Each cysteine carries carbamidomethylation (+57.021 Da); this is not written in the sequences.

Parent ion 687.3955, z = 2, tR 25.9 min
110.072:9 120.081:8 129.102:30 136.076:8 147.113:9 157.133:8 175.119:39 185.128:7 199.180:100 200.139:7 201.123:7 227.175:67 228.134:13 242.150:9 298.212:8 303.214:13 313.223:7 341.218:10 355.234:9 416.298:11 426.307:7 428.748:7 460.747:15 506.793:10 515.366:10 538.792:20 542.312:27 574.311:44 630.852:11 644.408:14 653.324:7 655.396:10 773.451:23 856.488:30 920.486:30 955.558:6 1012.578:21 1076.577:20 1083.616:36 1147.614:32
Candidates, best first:
1. LLAGVM(+15.99)EQ(+0.98)VIKR - confident
Modifications: oxidation on M6 and deamidation on Q8
From protein: Glutamate dehydrogenase (Cthe_0374, A3DCD3)
Residues: 3-14
Protein's organism: Acetivibrio thermocellus
Peak identities: 175.12 = y1; 303.21 = y2; 416.30 = y3; 515.37 = y4; 644.41 = y5; 773.45 = y6; 920.49 = y7; 460.75 = y7(2+); 1076.58 = y9; 538.79 = y9(2+); 1147.61 = y10; 574.31 = y10(2+); 630.85 = y11(2+); 227.18 = b2; 298.21 = b3; 355.23 = b4; 856.49 = y7-CH4SO; 428.75 = y7-CH4SO(2+); 955.56 = y8-CH4SO; 1012.58 = y9-CH4SO; 506.79 = y9-CH4SO(2+); 1083.62 = y10-CH4SO; 542.31 = y10-CH4SO(2+); 199.18 = a2; 655.40 = prec-CH4SO(2+); 157.13 = int LA-CO; 185.13 = int LA; 228.13 = int AGV; 242.15 = int LAG; 341.22 = int LAGV

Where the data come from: Protein digestion was performed with trypsin. The spectra come from Q Exactive, and fragmentation was by HCD.